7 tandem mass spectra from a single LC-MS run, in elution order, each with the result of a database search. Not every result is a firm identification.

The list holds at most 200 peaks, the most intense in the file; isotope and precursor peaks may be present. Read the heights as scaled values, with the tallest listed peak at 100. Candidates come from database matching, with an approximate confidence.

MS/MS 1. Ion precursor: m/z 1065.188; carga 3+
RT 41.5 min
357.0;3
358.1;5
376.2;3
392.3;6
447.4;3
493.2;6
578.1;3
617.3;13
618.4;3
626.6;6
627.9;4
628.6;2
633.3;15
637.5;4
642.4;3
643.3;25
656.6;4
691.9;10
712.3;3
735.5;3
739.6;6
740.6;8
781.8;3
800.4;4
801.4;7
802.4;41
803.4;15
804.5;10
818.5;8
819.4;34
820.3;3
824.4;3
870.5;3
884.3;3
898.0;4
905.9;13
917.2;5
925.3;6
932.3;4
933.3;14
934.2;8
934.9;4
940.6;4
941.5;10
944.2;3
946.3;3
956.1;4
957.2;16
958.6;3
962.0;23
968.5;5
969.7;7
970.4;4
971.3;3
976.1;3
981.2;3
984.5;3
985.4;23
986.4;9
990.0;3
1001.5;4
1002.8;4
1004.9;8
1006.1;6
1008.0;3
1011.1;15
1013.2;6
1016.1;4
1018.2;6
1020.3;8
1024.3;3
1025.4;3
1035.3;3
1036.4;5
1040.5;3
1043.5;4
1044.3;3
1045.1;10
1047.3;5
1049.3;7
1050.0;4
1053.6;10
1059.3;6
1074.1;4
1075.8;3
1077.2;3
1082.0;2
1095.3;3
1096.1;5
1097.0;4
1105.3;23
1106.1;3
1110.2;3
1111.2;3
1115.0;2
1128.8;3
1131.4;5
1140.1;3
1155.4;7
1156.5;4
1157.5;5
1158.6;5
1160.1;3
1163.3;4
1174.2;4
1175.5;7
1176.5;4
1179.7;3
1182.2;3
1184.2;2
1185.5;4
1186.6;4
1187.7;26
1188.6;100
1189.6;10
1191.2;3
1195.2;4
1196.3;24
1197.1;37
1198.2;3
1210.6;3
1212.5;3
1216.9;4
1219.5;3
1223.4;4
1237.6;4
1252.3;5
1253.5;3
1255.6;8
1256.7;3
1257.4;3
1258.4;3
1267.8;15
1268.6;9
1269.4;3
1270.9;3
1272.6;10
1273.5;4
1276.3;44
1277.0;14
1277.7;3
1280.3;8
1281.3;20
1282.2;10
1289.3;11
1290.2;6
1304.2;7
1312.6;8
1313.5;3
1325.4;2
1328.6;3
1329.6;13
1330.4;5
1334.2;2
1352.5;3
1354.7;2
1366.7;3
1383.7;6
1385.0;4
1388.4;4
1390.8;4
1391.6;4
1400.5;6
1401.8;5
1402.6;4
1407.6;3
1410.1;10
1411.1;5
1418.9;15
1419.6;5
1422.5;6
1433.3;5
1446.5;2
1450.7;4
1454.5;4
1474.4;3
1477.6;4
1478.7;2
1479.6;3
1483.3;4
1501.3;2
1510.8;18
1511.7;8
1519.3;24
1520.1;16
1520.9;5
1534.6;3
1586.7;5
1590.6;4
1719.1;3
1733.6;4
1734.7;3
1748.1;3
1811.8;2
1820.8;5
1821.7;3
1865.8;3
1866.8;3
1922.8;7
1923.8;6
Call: [+229.1629]-GAP[+15.9949]GDRGEP[+15.9949]GPP[+15.9949]GP[+15.9949]AGFAGPP[+15.9949]GADGQP[+15.9949]GAK[+229.1629] (about even); else [+229.1629]-GAP[+15.9949]GDRGEP[+15.9949]GP[+15.9949]P[+15.9949]GPAGFAGPP[+15.9949]GADGQP[+15.9949]GAK[+229.1629] (less likely)
Observed mass: 3192.542 Da
Peak labels under the best match:
y25++	1276.3
y6+	802.4
b24-H2O++	1187.7
b5+	643.3
b24++	1196.3
b8+	985.4
y22++	1105.3
y6+ isotope	803.4
y28++	1418.9
y20-H2O++	1011.1
b17++ or y18-H2O++	905.9
y4+	617.3
b26++	1289.3
b18++	941.5
b8+ isotope	986.4
y12+	1312.6
b26-H2O++	1280.3
y11+	1255.6
y13+	1383.7
y11+ isotope	1256.7
y4+ isotope	618.4
y12+ isotope	1313.5
y2+	447.4
y1+	376.2

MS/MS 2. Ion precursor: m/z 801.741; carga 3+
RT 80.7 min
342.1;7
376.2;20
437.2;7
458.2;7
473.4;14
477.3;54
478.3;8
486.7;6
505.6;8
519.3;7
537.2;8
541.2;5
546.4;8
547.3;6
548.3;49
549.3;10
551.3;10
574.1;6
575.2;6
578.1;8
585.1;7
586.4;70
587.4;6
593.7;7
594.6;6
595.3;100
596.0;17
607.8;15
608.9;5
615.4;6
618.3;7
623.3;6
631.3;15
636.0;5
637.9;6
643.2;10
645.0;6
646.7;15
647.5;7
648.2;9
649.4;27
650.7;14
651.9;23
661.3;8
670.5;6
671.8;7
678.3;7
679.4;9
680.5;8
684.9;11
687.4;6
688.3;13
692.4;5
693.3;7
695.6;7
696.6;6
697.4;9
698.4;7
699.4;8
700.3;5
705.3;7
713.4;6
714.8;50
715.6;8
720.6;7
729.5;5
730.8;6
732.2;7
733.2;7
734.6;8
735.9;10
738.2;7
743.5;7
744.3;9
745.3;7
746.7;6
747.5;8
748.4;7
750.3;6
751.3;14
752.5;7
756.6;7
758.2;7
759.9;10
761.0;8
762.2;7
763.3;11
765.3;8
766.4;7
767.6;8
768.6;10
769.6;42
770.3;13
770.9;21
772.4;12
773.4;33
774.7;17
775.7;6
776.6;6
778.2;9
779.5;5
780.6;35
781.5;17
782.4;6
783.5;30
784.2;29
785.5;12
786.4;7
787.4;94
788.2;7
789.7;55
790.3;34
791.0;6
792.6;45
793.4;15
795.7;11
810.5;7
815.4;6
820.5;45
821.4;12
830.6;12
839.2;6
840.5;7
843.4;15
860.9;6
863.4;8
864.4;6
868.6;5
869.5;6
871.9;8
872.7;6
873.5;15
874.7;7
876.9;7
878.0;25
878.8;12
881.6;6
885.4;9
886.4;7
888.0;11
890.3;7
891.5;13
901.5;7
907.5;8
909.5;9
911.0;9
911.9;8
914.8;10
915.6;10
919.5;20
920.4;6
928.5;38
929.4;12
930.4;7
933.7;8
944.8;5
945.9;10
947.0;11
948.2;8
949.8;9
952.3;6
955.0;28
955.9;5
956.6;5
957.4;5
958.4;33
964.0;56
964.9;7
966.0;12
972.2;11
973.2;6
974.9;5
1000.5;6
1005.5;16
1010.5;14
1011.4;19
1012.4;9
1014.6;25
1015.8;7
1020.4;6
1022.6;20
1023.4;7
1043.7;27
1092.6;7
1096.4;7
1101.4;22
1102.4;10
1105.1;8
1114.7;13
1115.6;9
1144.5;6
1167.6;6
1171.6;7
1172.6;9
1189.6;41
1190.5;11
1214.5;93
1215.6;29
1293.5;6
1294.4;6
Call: GHFPAAYVEELPSNAGNTATK[+229.1629] (almost certain)
PTMs: a TMT 6/10/11-plex tag on K21
Explained intensity: 33%
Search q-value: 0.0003
Organism: Homo sapiens
Observed mass: 2402.201 Da
Residues the ladder does not order: G1-F3, P4-Y7, G16-N17
Peak labels:
y10++	595.3
b11+	1214.5
b19++	964.0
y2+	477.3
y3+	548.3
y6+	820.5
b15++	792.6
y10+	1189.6
b18++	928.5
y13++	780.6
b11+ isotope	1215.6
y4+	649.4
b17++	878.0
b20++	1014.6
y11++	651.9
b10+	1101.4
y1+	376.2
y8+	1005.5
y7-H2O+	873.5
b8+	843.4
b11++	607.8
y7+	891.5
y6+ isotope	821.4
y14++	830.6
y10+ isotope	1190.5
b10+ isotope	1102.4
y3+ isotope	549.3
b10++	551.3
b7+	744.3
y2+ isotope	478.3
b3+	342.1
y9+	1092.6

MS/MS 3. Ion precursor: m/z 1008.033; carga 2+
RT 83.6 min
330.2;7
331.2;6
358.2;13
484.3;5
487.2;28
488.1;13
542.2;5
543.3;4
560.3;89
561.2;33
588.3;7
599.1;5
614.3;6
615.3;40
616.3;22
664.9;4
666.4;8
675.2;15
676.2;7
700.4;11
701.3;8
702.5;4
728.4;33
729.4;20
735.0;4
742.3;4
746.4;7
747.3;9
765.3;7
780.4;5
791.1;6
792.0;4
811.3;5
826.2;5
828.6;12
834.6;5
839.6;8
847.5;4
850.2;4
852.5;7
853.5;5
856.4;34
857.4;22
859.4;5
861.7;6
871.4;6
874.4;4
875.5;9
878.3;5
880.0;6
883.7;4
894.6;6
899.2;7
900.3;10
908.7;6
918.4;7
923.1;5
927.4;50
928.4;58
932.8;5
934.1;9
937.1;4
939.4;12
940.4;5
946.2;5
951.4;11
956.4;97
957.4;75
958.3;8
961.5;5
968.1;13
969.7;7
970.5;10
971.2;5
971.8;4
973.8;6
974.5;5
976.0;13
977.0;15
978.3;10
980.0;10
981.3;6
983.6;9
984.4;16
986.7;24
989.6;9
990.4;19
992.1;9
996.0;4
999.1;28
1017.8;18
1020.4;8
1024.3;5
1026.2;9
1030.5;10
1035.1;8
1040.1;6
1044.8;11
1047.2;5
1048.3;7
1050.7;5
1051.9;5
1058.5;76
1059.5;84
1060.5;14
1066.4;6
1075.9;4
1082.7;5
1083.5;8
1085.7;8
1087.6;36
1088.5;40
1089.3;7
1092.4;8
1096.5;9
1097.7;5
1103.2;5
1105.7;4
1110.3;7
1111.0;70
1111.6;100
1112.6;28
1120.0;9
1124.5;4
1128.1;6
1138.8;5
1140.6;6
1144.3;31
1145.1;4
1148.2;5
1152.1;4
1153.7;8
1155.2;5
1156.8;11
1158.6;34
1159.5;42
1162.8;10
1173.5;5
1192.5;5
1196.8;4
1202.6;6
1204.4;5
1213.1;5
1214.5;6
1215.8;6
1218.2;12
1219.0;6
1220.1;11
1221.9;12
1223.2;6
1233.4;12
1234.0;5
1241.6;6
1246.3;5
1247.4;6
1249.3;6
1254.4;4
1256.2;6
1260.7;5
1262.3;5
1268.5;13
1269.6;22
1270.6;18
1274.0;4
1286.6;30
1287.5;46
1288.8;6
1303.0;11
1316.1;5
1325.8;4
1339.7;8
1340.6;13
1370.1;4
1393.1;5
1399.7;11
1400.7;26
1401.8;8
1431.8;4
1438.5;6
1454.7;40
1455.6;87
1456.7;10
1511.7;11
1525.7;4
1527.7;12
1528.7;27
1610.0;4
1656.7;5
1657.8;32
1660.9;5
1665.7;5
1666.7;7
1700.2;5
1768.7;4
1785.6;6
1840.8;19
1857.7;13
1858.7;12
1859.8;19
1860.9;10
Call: [+229.1629]-QEQIQAMPLADSQAVR isolated at M+1 (less likely); else [+229.1629]-QEQIQ[+0.9840]AMPLADSQAVR (less likely); else [+229.1629]-QEQIQAMPLADSQ[+0.9840]AVR (less likely); else [+229.1629]-QEQ[+0.9840]IQAMPLADSQAVR (less likely)
Organism: Homo sapiens
Observed mass: 2014.051 Da (M+1 peak)
Peak labels under the best match:
y9+	956.4
y5+	560.3
b7+	1058.5
y9+ isotope	957.4
b6+	927.4
b3+	615.3
b11+	1454.7
y10+	1087.6
b5+	856.4
y11+	1158.6
b4+	728.4
y5+ isotope	561.2
y12+	1286.6
b2+	487.2
y12-NH3+	1269.6
b5+ isotope	857.4
b4+ isotope	729.4
y12-NH3+ isotope	1270.6
y6+	675.2
b1+	358.2
b9+ or y12-H2O+	1268.5
y14+	1527.7
y9-NH3+	939.4
y13+	1399.7
a4+ or y13++	700.4
a7+	1030.5
b10+	1339.7
a1+	330.2
y6+ isotope	676.2
y7+	746.4
y9-NH3+ isotope	940.4
y5-H2O+	542.2
y8+	859.4

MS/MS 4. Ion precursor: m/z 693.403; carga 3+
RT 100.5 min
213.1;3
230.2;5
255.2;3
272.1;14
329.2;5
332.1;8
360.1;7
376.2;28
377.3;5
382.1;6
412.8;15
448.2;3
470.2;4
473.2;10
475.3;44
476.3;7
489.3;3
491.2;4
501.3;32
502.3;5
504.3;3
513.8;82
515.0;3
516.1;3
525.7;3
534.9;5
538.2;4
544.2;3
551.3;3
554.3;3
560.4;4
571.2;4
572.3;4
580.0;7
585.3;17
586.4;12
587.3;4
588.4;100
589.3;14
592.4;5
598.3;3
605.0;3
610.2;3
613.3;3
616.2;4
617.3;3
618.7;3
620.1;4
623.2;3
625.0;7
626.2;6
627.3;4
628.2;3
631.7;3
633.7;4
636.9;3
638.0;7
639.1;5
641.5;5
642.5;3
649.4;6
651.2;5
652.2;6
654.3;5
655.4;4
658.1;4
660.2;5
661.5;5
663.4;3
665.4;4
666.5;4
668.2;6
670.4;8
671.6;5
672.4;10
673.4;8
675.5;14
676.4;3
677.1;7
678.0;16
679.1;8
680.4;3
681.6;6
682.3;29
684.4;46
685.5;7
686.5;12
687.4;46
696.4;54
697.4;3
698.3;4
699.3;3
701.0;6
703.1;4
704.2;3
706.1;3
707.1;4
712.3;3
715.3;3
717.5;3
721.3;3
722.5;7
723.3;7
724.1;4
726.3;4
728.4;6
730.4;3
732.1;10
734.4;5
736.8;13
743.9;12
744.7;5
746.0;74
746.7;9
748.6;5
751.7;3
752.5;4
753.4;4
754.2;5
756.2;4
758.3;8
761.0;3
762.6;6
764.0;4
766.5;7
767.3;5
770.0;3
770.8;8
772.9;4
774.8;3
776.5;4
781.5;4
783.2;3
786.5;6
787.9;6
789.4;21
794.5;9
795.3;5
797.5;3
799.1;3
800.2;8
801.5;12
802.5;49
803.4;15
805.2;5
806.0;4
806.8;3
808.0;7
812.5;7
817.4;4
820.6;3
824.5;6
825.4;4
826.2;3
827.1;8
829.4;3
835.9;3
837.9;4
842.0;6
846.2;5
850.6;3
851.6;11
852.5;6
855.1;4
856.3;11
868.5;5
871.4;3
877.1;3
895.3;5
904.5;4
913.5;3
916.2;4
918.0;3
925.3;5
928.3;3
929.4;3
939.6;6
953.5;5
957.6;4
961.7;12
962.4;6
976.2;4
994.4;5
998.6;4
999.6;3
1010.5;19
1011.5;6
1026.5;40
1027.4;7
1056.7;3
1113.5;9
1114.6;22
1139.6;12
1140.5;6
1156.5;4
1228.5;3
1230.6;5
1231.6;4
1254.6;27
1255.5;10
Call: [+229.1629]-TGLPPVTDEN[+0.9840]HVIVK[+229.1629] (almost certain)
PTMs: a TMT 6/10/11-plex tag on the N-terminus, deamidation on N10 and a TMT 6/10/11-plex tag on K15
Explained intensity: 34%
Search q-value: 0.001
Organism: Homo sapiens
Observed mass: 2077.187 Da
Residues the ladder does not order: T1-L3, P5-V6, T7-D8
Peak labels:
y3+	588.4
b12++	746.0
b11++	696.4
b13++	802.5
y2+	475.3
b3+	501.3
y1+	376.2
b10+	1254.6
y12++	789.4
b8+	1010.5
y5++	412.8
y3+ isotope	589.3
b9+	1139.6
y11-H2O++	732.1
a3+	473.2
b10+ isotope	1255.5
b6+	794.5
y4-NH3+	670.4
y2+ isotope	476.3
y6+	939.6
y5+	824.5
b8+ isotope	1011.5
b9+ isotope	1140.5
b6+ isotope	795.3
y1+ isotope	377.3
b3+ isotope	502.3
y5+ isotope	825.4
b4+	598.3

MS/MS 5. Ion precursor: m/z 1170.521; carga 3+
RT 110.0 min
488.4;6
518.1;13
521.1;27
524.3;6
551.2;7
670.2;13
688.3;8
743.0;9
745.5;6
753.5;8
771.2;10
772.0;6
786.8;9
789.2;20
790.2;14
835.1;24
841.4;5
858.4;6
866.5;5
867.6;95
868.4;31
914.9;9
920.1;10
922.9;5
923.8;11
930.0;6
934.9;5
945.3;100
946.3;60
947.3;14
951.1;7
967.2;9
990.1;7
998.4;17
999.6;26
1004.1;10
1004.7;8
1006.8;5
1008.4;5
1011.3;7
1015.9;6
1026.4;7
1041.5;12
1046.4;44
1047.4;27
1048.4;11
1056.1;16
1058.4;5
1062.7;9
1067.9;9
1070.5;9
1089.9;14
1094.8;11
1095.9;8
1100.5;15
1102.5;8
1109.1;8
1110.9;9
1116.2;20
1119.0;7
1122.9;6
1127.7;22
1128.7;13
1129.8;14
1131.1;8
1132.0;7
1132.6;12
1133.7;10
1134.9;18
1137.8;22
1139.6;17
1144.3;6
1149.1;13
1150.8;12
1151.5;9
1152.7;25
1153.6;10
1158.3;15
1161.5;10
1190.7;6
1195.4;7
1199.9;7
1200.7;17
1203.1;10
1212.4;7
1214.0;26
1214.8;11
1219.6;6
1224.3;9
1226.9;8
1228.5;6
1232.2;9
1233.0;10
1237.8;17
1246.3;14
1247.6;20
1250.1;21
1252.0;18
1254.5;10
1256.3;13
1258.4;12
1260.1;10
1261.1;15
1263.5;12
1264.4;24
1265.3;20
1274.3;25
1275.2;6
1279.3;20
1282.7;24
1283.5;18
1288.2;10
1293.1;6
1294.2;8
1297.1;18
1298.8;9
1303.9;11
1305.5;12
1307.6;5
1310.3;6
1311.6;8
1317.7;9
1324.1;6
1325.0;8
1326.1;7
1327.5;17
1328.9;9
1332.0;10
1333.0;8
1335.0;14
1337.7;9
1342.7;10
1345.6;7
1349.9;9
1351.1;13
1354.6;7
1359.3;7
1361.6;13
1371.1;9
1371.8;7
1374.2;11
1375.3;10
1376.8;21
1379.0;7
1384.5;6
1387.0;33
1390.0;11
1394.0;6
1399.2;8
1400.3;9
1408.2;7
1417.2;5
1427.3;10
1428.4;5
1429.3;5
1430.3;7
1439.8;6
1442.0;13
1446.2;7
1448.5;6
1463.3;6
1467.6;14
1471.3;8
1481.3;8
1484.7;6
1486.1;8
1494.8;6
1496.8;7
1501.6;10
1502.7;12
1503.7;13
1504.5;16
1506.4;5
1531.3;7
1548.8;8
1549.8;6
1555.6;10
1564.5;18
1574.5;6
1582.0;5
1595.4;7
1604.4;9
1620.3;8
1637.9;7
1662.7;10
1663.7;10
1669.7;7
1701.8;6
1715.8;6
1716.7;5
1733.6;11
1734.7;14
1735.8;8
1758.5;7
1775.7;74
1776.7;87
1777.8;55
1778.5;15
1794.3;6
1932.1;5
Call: [+229.1629]-C[+57.0215]QPGYYGDGFQC[+57.0215]IPDSTSSLTPC[+57.0215]EQQQR isolated at M+1 (more likely than not)
Observed mass: 3508.541 Da (M+1 peak)
Peak labels:
y7+	945.3
y15++	867.6
b13+ isotope	1776.7
b13+	1775.7
y7+ isotope	946.3
y8+	1046.4
y8+ isotope	1047.4
b21++	1282.7
b6+	998.4
y15+ isotope	1734.7
y5-H2O+	670.2
b2+	518.1
b11+	1502.7
y16++	923.8
y15+	1733.6
y17++	1004.1
b12+ isotope	1663.7
b12+	1662.7
b20++	1232.2
y23++	1337.7
y18++	1067.9
y5+	688.3
y10-H2O+	1228.5

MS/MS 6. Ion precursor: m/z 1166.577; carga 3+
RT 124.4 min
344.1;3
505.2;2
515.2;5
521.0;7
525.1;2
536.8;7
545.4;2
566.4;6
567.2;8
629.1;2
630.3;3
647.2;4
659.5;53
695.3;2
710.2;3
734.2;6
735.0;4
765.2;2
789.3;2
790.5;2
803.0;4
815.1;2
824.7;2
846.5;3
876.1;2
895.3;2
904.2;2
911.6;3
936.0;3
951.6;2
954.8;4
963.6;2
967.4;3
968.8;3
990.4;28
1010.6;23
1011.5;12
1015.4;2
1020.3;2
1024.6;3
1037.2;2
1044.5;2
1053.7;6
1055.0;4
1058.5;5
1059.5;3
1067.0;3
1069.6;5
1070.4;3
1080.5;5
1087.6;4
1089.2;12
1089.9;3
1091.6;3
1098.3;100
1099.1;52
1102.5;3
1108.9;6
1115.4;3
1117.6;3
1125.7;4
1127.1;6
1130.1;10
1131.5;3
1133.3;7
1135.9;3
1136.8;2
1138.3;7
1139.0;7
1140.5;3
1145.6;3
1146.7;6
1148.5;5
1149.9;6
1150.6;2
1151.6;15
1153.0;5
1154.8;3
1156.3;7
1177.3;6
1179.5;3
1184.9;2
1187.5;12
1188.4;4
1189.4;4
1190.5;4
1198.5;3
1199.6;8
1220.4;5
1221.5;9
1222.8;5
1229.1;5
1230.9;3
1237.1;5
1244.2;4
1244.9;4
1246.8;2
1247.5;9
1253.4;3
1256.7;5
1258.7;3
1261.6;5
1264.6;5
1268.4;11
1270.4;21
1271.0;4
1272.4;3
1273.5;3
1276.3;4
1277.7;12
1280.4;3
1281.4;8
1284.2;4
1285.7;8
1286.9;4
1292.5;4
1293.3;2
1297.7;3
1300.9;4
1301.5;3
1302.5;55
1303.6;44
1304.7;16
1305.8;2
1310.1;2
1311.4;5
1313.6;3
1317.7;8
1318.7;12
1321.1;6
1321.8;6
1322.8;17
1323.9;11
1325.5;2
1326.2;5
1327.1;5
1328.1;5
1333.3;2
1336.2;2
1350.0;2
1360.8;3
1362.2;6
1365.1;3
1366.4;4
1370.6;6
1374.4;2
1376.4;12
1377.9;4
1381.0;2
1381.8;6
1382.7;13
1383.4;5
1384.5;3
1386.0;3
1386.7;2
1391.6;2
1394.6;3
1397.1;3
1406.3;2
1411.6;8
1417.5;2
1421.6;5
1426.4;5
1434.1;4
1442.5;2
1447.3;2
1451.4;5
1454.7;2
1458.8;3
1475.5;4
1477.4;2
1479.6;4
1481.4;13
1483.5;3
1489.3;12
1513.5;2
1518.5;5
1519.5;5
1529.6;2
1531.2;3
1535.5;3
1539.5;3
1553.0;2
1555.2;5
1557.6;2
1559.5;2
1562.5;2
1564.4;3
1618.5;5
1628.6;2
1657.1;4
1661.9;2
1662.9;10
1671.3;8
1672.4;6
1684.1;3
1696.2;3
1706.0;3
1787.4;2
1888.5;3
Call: [+229.1629]-GC[+57.0215]TVSPQVEDSEGTIQ[+0.9840]FDGEGYALVSRPIR (less likely)
Observed mass: 3496.709 Da
Peak labels:
y20++	1098.3
b10+	1302.5
y12++	659.5
b10+ isotope	1303.6
y18++	990.4
y23++	1270.4
y25++	1382.7
b9+	1187.5
y12+	1317.7
b8+	1058.5
b9+ isotope	1188.4
b8+ isotope	1059.5

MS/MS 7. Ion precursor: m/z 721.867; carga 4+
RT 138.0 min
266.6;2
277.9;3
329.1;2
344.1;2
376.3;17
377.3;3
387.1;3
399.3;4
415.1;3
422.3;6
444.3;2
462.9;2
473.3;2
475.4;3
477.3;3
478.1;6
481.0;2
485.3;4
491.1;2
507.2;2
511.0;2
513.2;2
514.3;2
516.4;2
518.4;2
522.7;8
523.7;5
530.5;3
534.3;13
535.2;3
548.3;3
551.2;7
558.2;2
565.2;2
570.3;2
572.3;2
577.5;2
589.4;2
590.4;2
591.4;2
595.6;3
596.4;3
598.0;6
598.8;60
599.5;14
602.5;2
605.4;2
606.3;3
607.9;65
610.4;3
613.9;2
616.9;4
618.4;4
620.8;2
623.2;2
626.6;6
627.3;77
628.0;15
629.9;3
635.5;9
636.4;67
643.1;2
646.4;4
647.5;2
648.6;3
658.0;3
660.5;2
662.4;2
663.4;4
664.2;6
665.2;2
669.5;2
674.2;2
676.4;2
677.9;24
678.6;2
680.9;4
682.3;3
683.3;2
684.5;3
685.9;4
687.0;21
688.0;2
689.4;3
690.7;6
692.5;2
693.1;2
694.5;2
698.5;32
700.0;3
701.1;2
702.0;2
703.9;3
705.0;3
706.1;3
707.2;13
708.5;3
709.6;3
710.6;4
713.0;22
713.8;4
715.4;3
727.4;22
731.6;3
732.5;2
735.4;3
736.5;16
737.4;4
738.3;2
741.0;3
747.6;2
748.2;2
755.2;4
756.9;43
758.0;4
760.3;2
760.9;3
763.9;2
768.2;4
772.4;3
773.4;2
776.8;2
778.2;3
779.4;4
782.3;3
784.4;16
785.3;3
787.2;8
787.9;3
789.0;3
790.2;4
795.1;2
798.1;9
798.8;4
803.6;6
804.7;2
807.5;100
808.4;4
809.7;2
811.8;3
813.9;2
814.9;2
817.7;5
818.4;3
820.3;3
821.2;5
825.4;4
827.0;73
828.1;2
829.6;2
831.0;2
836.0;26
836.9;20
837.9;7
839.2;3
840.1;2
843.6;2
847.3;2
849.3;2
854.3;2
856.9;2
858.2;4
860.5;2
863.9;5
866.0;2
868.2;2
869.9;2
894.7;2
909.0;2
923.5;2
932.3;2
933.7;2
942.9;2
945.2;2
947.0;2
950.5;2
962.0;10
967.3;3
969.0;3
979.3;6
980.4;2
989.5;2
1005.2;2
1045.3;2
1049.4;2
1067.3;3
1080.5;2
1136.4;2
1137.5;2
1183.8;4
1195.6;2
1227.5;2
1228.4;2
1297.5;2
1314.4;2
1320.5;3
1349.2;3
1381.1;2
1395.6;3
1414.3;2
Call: NYEASVDSLTFSVVTGPAPSQEAGTK[+229.1629] (almost certain)
PTMs: a TMT 6/10/11-plex tag on K26
Explained intensity: 42%
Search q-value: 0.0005
Organism: Homo sapiens
Observed mass: 2883.439 Da
Residues the ladder does not order: N1-A4, S5-D7, S8-L9, T10-F11, S12-V13, P17-E22
Peak labels:
b15++	807.5
b16-H2O++	827.0
y11++	636.4
y10++	607.9
b14++	756.9
b13-H2O++	698.5
b16++	836.0
y13-H2O++	727.4
y12++	687.0
y1+	376.3
y13++	736.5
y3+	534.3
b13++	707.2
b4+	478.1
b9+	979.3
b7+	779.4
y2+	477.3
y3+ isotope	535.2
y1+ isotope	377.3
y4+	605.4
b11+	1227.5
b9+ isotope	980.4
b11+ isotope	1228.4

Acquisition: Taxonomy: Homo sapiens. Proteolysis: trypsin. Tandem mass spectra were obtained on Orbitrap Fusion by means of CID fragmentation. Fragment m/z values are accurate only to about 0.5.